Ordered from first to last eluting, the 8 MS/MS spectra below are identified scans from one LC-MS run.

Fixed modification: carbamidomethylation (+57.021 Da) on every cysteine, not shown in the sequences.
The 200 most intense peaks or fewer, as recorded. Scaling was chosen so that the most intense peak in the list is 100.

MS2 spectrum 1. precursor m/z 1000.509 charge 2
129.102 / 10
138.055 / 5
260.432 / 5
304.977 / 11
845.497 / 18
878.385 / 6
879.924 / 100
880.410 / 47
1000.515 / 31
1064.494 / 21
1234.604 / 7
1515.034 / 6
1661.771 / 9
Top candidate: KLPPGSWAVSVQSEQSGSR - high, 90%
Calculated mass: 1999.0123 Da
Bonds covered: 5 of 18
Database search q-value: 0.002
Taxon: Mus musculus
Fragment assignments: 878.385 y8, 879.924 y17²⁺, 1000.515 prec²⁺, 1064.494 y10, 1234.604 y12, 1661.771 y16

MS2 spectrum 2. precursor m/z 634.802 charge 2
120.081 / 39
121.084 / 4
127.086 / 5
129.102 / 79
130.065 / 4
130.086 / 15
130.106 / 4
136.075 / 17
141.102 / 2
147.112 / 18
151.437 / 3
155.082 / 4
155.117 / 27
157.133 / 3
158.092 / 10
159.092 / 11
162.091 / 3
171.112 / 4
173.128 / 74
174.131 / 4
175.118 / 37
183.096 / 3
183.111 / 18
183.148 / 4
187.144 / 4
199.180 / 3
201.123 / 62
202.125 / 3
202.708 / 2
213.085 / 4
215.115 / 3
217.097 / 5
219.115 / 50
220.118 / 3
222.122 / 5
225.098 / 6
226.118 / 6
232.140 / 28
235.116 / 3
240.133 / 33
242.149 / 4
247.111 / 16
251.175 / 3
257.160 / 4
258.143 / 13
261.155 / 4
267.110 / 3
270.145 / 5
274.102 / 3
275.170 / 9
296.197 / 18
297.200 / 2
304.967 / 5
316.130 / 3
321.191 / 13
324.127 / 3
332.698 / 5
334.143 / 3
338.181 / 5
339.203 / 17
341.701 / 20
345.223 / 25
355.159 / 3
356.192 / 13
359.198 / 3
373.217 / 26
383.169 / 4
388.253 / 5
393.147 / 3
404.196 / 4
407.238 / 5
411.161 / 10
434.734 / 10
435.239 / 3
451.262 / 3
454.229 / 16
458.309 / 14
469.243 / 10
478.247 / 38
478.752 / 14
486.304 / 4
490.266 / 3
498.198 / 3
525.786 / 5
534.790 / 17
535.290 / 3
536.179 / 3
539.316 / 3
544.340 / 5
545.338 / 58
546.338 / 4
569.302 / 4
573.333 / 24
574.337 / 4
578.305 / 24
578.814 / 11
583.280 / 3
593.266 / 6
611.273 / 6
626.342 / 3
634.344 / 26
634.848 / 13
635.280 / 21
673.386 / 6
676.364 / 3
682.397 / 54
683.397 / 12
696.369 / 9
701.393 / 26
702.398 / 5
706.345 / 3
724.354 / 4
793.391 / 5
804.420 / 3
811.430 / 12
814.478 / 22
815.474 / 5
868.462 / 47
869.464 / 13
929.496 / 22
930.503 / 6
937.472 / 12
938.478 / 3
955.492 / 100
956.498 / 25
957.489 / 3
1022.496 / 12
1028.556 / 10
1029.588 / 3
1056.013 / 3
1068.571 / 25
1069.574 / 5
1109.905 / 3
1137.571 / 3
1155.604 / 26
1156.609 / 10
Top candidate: M[Oxidation]VSMMEGVIQK - high, 90%
Calculated mass: 1267.5975 Da
Bonds covered: 8 of 10
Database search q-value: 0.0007
Taxon: Mus musculus
Fragment assignments: 129.102 y1-H2O, 130.086 y1-NH3, 130.106 y1-H2O isotope, 147.112 y1, 183.111 b2-CH4SO, 219.115 a2, 220.118 a2 isotope, 247.111 b2, 257.160 y2-H2O, 258.143 y2-NH3, 270.145 b3-CH4SO, 275.170 y2, 316.130 b3-H2O, 334.143 b3, 388.253 y3, 544.340 y5, 673.386 y6, 804.420 y7, 1022.496 y9

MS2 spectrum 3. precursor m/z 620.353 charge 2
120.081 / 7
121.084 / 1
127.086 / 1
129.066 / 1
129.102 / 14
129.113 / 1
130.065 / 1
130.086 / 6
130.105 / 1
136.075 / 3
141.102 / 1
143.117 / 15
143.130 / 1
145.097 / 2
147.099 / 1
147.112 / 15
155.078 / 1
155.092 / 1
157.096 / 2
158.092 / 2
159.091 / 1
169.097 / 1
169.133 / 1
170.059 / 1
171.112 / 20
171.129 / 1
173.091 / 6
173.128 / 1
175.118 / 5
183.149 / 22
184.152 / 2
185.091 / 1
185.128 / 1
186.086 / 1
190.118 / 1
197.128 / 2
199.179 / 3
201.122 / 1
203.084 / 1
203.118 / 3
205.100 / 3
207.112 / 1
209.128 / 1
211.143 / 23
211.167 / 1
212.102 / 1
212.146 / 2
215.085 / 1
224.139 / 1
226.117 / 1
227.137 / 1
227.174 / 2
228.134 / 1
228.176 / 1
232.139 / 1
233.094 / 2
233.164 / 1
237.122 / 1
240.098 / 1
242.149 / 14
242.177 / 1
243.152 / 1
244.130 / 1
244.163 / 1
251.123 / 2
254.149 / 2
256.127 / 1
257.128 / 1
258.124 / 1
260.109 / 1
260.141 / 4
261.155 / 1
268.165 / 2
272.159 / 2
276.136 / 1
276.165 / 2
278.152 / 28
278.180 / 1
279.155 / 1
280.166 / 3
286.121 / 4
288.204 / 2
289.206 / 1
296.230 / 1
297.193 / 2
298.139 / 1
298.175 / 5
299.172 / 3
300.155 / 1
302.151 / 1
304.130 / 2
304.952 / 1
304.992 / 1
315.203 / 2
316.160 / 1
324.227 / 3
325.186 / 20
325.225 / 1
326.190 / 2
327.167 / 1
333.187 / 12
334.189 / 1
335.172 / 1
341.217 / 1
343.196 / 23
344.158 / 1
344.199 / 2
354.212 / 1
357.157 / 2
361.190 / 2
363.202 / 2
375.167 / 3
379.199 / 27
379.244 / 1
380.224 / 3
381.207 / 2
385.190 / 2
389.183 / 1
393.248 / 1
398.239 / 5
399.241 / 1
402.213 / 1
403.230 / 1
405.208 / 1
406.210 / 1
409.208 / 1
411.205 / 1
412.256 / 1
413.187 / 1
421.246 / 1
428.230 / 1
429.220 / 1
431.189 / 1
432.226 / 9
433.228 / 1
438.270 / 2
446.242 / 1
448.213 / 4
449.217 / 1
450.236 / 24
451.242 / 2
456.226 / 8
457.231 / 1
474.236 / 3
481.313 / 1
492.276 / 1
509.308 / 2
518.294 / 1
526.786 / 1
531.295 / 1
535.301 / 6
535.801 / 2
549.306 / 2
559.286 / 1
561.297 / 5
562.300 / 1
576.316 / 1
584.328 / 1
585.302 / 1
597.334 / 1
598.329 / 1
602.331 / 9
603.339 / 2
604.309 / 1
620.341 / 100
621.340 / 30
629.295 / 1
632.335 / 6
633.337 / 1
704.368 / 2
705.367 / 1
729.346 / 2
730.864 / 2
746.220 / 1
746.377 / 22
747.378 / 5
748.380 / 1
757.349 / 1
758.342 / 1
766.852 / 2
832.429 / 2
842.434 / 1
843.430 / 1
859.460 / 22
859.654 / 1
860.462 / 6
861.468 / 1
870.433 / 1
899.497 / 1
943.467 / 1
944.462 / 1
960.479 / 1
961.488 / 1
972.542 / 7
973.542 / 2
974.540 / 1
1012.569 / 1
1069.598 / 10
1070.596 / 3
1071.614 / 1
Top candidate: AVPLINAIDTGR - very high, 99%
Calculated mass: 1238.6983 Da
Bonds covered: 10 of 11
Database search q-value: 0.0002
Taxon: Mus musculus
Fragment assignments: 129.113 imm R, 143.117 a2, 158.092 y1-NH3, 171.112 b2, 175.118 y1, 232.139 y2, 268.165 b3, 299.172 int. INA, 300.155 int. AID, 316.160 y3-NH3, 324.227 int. PLI, 333.187 y3, 334.189 y3 isotope, 341.217 int. LIN, 412.256 int. LINA, 431.189 y4-NH3, 438.270 int. PLIN, 448.213 y4, 449.217 y4 isotope, 509.308 int. PLINA, 526.786 y10-NH3²⁺, 535.301 y10²⁺, 535.801 y10²⁺ isotope, 561.297 y5, 562.300 y5 isotope, 632.335 y6, 633.337 y6 isotope, 729.346 y7-NH3, 746.377 y7, 747.378 y7 isotope, 748.380 y7 2nd isotope, 842.434 y8-NH3, 843.430 y8-NH3 isotope, 859.460 y8, 860.462 y8 isotope, 861.468 y8 2nd isotope, 972.542 y9, 973.542 y9 isotope, 974.540 y9 2nd isotope, 1069.598 y10, 1070.596 y10 isotope

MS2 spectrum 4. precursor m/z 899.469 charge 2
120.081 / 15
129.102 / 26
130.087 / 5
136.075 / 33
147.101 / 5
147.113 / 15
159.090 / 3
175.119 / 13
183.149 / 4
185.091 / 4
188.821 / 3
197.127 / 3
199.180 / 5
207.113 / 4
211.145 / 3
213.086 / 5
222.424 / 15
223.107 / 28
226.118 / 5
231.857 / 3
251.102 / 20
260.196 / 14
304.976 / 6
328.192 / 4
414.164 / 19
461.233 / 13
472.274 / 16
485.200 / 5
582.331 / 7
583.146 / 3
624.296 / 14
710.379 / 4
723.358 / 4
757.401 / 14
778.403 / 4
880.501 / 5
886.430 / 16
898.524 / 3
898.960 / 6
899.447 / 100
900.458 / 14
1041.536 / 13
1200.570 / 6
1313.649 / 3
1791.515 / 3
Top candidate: KGAAGPLDMSLPSTPDIK - high, 90%
Calculated mass: 1796.9342 Da
Bonds covered: 6 of 17
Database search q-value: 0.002
Fragment assignments: 129.102 y1-H2O, 130.087 y1-NH3, 147.113 y1, 226.118 int. AGP, 260.196 y2, 328.192 b4, 472.274 y4, 710.379 b8, 757.401 y7, 1041.536 b11
Likely interfering peptide: SYYAINTVYVYGQEK [z=2] - 251.102 b2, 414.164 b3, 461.233 y4, 485.200 b4, 624.296 y5, 723.358 y6, 886.430 y7

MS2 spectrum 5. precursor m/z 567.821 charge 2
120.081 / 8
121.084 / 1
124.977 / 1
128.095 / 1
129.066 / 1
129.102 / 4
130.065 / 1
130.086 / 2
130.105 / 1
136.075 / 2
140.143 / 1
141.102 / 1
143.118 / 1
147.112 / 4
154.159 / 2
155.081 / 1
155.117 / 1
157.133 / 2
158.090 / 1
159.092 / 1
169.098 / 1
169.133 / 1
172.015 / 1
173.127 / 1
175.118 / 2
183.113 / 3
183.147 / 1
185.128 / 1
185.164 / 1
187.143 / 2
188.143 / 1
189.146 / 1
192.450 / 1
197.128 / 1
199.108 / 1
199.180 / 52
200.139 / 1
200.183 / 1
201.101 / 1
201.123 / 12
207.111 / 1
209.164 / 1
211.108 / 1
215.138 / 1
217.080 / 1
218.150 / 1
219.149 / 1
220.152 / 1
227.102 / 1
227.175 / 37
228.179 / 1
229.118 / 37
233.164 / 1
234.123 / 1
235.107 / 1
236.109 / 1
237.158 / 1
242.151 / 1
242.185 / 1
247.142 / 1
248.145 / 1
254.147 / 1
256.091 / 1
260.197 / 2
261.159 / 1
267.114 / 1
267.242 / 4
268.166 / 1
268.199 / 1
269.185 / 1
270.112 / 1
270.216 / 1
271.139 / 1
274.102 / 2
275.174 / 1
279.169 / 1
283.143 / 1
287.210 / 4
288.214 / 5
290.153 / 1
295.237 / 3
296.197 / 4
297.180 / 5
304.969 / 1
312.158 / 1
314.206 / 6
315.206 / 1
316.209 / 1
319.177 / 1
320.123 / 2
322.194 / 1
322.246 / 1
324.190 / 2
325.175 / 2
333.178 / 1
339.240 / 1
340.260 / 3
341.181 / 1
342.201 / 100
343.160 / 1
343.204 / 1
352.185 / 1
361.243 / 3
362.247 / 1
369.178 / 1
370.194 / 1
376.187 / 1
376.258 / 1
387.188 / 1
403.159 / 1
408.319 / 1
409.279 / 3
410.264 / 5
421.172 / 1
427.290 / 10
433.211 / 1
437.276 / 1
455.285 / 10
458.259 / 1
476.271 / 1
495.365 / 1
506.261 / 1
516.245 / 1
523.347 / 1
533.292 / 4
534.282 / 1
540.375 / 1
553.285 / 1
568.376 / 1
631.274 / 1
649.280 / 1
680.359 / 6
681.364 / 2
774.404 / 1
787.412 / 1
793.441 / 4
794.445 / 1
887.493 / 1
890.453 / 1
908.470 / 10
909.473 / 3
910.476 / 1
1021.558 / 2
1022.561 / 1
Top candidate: LLDLFGDTLK - very high, 99%
Calculated mass: 1133.6332 Da
Bonds covered: 9 of 9
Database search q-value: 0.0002
Taxon: Mus musculus
Fragment assignments: 120.081 imm F, 121.084 imm F isotope, 129.102 y1-H2O, 130.086 y1-NH3, 130.105 y1-H2O isotope, 147.112 y1, 187.143 int. TL-CO, 197.128 int. TL-H2O, 199.180 a2, 200.183 a2 isotope, 201.123 int. LD-CO, 209.164 b2-H2O, 215.138 int. TL, 217.080 int. DT, 227.175 b2, 228.179 b2 isotope, 229.118 int. LD, 233.164 int. LF-CO, 242.185 y2-H2O, 256.091 int. GDT-H2O, 260.197 y2, 261.159 int. LF, 274.102 int. GDT, 314.206 a3, 320.123 int. FGD, 324.190 b3-H2O, 342.201 b3, 343.204 b3 isotope, 361.243 y3, 362.247 y3 isotope, 376.187 int. DLF, 387.188 int. GDTL, 421.172 int. FGDT, 427.290 a4, 437.276 b4-H2O, 455.285 b4, 458.259 y4-H2O, 476.271 y4, 533.292 y5, 680.359 y6, 681.364 y6 isotope, 774.404 b7, 793.441 y7, 794.445 y7 isotope, 890.453 y8-H2O, 908.470 y8, 909.473 y8 isotope, 910.476 y8 2nd isotope, 1021.558 y9, 1022.561 y9 isotope

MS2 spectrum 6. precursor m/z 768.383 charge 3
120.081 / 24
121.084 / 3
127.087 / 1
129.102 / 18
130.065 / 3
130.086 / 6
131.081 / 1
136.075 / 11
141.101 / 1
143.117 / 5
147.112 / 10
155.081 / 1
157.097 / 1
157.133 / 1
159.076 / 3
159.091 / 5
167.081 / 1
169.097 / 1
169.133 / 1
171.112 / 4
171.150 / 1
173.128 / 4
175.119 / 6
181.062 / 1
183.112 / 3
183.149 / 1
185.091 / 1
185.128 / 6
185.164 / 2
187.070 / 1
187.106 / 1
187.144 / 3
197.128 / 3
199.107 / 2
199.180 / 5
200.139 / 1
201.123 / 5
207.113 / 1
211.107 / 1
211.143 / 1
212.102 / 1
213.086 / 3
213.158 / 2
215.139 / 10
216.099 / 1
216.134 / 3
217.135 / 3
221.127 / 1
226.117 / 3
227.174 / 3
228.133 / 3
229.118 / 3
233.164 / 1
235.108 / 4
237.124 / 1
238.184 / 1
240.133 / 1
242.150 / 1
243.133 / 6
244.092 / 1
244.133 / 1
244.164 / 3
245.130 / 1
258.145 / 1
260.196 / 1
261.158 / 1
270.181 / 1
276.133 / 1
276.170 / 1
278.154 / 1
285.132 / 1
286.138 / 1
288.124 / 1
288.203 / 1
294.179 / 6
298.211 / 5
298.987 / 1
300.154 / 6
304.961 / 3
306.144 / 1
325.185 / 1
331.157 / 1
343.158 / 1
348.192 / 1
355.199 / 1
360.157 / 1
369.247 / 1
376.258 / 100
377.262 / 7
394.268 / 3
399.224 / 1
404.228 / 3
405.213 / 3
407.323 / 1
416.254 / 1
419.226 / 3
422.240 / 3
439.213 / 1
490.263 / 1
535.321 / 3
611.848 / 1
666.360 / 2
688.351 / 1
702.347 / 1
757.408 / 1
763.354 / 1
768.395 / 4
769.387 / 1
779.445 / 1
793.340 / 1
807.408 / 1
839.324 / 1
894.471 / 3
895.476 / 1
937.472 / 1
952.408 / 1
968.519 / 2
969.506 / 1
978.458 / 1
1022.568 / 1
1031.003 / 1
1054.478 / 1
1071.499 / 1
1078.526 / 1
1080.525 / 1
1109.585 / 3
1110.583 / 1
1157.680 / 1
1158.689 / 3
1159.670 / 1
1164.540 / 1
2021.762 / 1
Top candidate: LEGMFKDMELSKDIMIQFK - very high, 99%
Calculated mass: 2302.1411 Da
Bonds covered: 12 of 18
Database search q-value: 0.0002
Taxon: Mus musculus
Fragment assignments: 120.081 imm F, 121.084 imm F isotope, 129.102 y1-H2O, 130.086 y1-NH3, 147.112 y1, 215.139 a2, 243.133 b2, 276.170 y2-H2O, 294.179 y2, 300.154 b3, 331.157 int. SKD, 360.157 int. DIM, 404.228 y3-H2O, 405.213 y3-NH3, 422.240 y3, 535.321 y4, 611.848 y10²⁺, 666.360 y5, 688.351 b6-H2O, 779.445 y6, 894.471 y7, 895.476 y7 isotope, 1022.568 y8, 1031.003 y17²⁺, 1109.585 y9, 1110.583 y9 isotope

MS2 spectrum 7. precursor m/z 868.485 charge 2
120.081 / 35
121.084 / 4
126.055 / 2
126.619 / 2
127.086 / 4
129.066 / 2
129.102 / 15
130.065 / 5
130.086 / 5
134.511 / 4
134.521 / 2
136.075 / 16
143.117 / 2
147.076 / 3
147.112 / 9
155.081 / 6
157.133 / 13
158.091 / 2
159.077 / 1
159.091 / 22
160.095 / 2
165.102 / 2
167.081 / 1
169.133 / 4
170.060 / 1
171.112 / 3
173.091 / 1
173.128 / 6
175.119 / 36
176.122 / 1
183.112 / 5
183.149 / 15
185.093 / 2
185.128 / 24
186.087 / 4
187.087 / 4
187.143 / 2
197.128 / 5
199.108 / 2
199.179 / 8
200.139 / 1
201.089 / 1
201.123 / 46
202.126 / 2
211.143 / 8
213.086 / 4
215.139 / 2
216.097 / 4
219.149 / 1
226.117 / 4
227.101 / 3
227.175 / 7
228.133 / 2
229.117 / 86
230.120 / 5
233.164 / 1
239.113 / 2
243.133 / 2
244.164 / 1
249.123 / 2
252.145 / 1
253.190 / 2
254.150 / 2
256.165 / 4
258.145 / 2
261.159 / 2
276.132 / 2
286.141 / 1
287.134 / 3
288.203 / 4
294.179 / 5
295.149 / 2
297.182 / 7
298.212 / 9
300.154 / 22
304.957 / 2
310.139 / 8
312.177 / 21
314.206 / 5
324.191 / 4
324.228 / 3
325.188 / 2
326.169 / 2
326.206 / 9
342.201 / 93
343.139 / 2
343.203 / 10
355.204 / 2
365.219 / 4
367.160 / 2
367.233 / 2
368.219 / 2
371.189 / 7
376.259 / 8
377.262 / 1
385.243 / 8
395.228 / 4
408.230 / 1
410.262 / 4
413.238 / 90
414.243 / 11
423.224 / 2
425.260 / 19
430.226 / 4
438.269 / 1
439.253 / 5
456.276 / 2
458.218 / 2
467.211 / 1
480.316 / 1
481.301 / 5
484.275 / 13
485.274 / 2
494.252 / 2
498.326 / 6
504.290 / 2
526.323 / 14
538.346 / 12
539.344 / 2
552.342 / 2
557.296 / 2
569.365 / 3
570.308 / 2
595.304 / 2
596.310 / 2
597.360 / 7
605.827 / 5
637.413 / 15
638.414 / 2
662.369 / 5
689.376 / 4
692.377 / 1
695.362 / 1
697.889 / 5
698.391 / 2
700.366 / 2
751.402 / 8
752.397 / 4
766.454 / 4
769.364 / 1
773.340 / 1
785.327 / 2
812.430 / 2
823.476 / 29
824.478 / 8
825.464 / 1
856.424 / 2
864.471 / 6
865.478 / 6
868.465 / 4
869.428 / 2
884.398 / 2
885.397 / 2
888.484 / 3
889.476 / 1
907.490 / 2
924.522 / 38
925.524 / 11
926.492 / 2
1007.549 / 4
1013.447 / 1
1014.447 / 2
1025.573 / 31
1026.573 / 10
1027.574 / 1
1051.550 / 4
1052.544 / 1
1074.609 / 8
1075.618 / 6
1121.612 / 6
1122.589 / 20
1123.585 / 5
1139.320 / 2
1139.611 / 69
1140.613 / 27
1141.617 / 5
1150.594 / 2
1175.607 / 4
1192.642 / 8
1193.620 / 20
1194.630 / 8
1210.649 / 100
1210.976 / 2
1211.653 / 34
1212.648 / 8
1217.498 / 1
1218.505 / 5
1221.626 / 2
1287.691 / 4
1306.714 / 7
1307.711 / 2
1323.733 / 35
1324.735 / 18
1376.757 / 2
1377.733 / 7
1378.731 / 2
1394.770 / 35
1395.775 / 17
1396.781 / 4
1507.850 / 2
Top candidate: DLIALANTTGEVLLHR - very high, 99%
Calculated mass: 1734.9628 Da
Bonds covered: 14 of 15
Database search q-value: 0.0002
Taxon: Mus musculus
Fragment assignments: 157.133 int. IA-CO, 158.091 y1-NH3, 159.077 int. TG, 175.119 y1, 176.122 y1 isotope, 185.128 int. IA, 186.087 int. AN, 199.179 int. LI-CO, 201.123 a2, 202.126 a2 isotope, 216.097 int. NT, 227.175 int. LI, 229.117 b2, 230.120 b2 isotope, 256.165 int. ALA, 286.141 int. GEV, 287.134 int. ANT, 295.149 y2-NH3, 298.212 int. LIA, 312.177 y2, 314.206 a3, 324.191 b3-H2O, 342.201 b3, 343.203 b3 isotope, 385.243 a4, 395.228 b4-H2O, 408.230 y3-NH3, 413.238 b4, 414.243 b4 isotope, 425.260 y3, 498.326 a5, 526.323 b5, 538.346 y4, 569.365 a6, 570.308 y10²⁺, 597.360 b6, 605.827 y11²⁺, 637.413 y5, 638.414 y5 isotope, 662.369 y12²⁺, 689.376 y13-NH3²⁺, 697.889 y13²⁺, 698.391 y13²⁺ isotope, 766.454 y6, 823.476 y7, 824.478 y7 isotope, 907.490 y8-NH3, 924.522 y8, 925.524 y8 isotope, 1025.573 y9, 1026.573 y9 isotope, 1027.574 y9 2nd isotope, 1121.612 y10-H2O, 1122.589 y10-NH3, 1123.585 y10-NH3 isotope, 1139.611 y10, 1140.613 y10 isotope, 1141.617 y10 2nd isotope, 1192.642 y11-H2O, 1193.620 y11-NH3, 1194.630 y11-NH3 isotope, 1210.649 y11, 1211.653 y11 isotope, 1212.648 y11 2nd isotope, 1306.714 y12-NH3, 1307.711 y12-NH3 isotope, 1323.733 y12, 1324.735 y12 isotope, 1376.757 y13-H2O, 1377.733 y13-NH3, 1378.731 y13-NH3 isotope, 1394.770 y13, 1395.775 y13 isotope, 1396.781 y13 2nd isotope, 1507.850 y14

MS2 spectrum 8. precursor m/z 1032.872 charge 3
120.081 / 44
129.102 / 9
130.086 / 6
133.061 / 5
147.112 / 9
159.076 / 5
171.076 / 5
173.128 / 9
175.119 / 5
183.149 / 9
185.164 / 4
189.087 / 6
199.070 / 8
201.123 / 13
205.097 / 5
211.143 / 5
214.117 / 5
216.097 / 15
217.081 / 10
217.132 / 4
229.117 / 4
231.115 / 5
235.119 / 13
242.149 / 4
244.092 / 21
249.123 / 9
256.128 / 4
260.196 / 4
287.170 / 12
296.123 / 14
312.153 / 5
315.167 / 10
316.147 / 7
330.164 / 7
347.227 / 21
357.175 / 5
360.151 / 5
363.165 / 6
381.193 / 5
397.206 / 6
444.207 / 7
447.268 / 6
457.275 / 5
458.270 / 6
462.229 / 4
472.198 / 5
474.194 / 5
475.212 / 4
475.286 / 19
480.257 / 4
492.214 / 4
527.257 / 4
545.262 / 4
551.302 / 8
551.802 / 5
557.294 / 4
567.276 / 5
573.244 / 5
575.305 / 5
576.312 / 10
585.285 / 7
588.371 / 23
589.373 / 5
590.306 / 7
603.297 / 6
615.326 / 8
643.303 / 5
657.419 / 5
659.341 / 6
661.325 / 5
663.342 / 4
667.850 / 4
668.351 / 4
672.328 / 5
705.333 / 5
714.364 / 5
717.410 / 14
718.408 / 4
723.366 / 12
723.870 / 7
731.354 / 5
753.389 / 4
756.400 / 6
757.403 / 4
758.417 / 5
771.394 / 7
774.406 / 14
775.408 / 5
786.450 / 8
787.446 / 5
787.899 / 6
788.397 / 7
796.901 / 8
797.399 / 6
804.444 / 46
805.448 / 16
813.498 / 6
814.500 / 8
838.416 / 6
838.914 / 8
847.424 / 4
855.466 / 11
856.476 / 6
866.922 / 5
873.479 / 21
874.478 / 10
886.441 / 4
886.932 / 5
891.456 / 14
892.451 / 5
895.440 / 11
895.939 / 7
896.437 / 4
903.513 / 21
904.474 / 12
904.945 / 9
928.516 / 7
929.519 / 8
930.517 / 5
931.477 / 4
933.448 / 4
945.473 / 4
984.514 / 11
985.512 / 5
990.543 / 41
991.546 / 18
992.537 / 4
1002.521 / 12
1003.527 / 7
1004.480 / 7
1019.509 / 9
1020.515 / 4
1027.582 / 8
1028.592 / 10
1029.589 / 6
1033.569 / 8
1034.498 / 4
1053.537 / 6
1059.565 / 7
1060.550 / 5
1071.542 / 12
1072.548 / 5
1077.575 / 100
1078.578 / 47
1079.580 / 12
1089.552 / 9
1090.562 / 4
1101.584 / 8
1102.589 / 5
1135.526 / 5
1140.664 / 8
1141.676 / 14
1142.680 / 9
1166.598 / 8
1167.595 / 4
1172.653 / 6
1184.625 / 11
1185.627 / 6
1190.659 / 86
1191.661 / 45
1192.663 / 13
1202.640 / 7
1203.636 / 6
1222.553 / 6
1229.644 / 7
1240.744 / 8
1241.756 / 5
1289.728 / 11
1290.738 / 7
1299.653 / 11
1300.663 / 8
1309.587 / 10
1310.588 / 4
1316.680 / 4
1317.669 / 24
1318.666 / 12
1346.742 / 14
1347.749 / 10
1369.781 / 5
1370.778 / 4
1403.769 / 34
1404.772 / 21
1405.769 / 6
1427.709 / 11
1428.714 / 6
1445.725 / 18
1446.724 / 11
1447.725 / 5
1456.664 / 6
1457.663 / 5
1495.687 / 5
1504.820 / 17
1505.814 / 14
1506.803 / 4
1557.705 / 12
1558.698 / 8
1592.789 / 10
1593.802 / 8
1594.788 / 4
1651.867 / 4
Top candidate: ESPLPHLVESLDQFTGGVISSVSELQSLK - very high, 99%
Calculated mass: 3095.6027 Da
Bonds covered: 24 of 28
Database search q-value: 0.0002
Taxon: Mus musculus
Fragment assignments: 120.081 imm F, 129.102 y1-H2O, 130.086 y1-NH3, 147.112 y1, 159.076 int. TG, 173.128 int. SL-CO, 183.149 int. PL-CO, 189.087 a2, 199.070 b2-H2O, 201.123 int. SL, 211.143 int. PL, 214.117 int. GGV, 216.097 int. QS, 217.081 b2, 229.117 int. VE, 235.119 int. PH, 242.149 int. LQ, 244.092 int. DQ, 249.123 int. FT, 260.196 y2, 296.123 b3-H2O, 312.153 int. ESL-H2O, 315.167 int. TGGV, 316.147 int. VES, 330.164 int. ESL, 347.227 y3, 357.175 int. LDQ, 363.165 int. FTGG, 444.207 int. SLDQ, 447.268 int. PHLV, 457.275 y4-H2O, 475.286 y4, 576.312 int. PHLVE, 588.371 y5, 589.373 y5 isotope, 659.341 b12²⁺, 661.325 b6, 663.342 int. PHLVES, 714.364 b13-H2O²⁺, 717.410 y6, 718.408 y6 isotope, 723.366 b13²⁺, 723.870 b13²⁺ isotope, 756.400 b7-H2O, 757.403 b7-H2O isotope, 774.406 b7, 775.408 b7 isotope, 787.899 b14-H2O²⁺, 788.397 b14-H2O²⁺ isotope, 796.901 b14²⁺, 797.399 b14²⁺ isotope, 804.444 y7, 805.448 y7 isotope, 838.416 b15-H2O²⁺, 838.914 b15-NH3²⁺, 847.424 b15²⁺, 855.466 b8-H2O, 856.476 b8-H2O isotope, 866.922 b16-H2O²⁺, 873.479 b8, 874.478 b8 isotope, 895.440 b17-H2O²⁺, 895.939 b17-H2O²⁺ isotope, 896.437 b17-H2O²⁺ 2nd isotope, 903.513 y8, 945.473 b18-NH3²⁺, 984.514 b9-H2O, 985.512 b9-H2O isotope, 990.543 y9, 991.546 y9 isotope, 1002.521 b9, 1003.527 b9 isotope, 1059.565 y10-H2O, 1060.550 y10-NH3, 1071.542 b10-H2O, 1072.548 b10-H2O isotope, 1077.575 y10, 1078.578 y10 isotope, 1079.580 y10 2nd isotope, 1089.552 b10, 1090.562 b10 isotope, 1172.653 y11-H2O, 1184.625 b11-H2O, 1185.627 b11-H2O isotope, 1190.659 y11, 1191.661 y11 isotope, 1192.663 y11 2nd isotope, 1202.640 b11, 1203.636 b11 isotope, 1289.728 y12, 1290.738 y12 isotope, 1299.653 b12-H2O, 1300.663 b12-H2O isotope, 1317.669 b12, 1318.666 b12 isotope, 1346.742 y13, 1347.749 y13 isotope, 1403.769 y14, 1404.772 y14 isotope, 1405.769 y14 2nd isotope, 1427.709 b13-H2O, 1428.714 b13-H2O isotope, 1445.725 b13, 1446.724 b13 isotope, 1447.725 b13 2nd isotope, 1504.820 y15, 1505.814 y15 isotope, 1592.789 b14, 1593.802 b14 isotope

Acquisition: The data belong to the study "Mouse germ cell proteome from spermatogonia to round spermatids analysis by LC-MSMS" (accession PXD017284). The sample was taken from Mus musculus. Proteomic profiling of mouse male germ cells isolated at nine sub-stages of spermatogenesis, from spermatogonia through meiosis to round spermatids. Each sample's peptides were split into five high-pH fractions and each fraction was analysed three times. Sample details: material: male germ cells; fraction: fraction 4. Digestion was done with trypsin. Fragmentation by HCD; spectra measured on Q Exactive HF.